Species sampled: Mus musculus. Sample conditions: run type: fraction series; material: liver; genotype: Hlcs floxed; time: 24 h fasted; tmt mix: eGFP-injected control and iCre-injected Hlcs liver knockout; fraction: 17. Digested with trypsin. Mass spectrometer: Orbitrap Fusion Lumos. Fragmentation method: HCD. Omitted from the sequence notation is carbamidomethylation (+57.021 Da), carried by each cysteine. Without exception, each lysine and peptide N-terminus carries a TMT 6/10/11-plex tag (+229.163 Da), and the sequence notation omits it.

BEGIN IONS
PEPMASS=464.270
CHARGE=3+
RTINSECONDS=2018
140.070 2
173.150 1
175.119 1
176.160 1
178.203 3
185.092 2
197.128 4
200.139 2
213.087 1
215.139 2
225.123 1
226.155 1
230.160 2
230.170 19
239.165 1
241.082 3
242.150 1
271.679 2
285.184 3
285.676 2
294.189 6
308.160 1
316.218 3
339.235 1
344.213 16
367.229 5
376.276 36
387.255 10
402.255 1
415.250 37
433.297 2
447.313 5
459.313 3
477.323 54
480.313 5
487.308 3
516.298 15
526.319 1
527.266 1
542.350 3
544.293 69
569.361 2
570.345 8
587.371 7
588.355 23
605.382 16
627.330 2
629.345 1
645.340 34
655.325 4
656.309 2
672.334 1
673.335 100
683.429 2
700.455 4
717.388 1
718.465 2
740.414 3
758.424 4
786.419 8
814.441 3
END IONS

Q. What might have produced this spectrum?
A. NAEELQTK (very high, 99%)

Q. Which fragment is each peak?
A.
ion	m/z
y1	376.28
y2	477.32
y2++	239.17
y3	605.38
y4	718.47
b1	344.21
b2	415.25
b3	544.29
b4	673.34
b5	786.42
y2-H2O	459.31
y2-H2O++	230.16
y3-H2O	587.37
y3-NH3	588.36
y3-H2O++	294.19
y4-H2O	700.46
b3-NH3	527.27
b4-H2O	655.33
b4-NH3	656.31
a1	316.22
a2	387.26
a3	516.30
a4	645.34
a5	758.42
internal-LQ	242.15
cleaved tag	230.17

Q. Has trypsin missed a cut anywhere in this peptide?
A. The peptide contains none.

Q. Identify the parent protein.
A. Apolipoprotein A-IV (Apoa4, P06728), residues 248 to 255.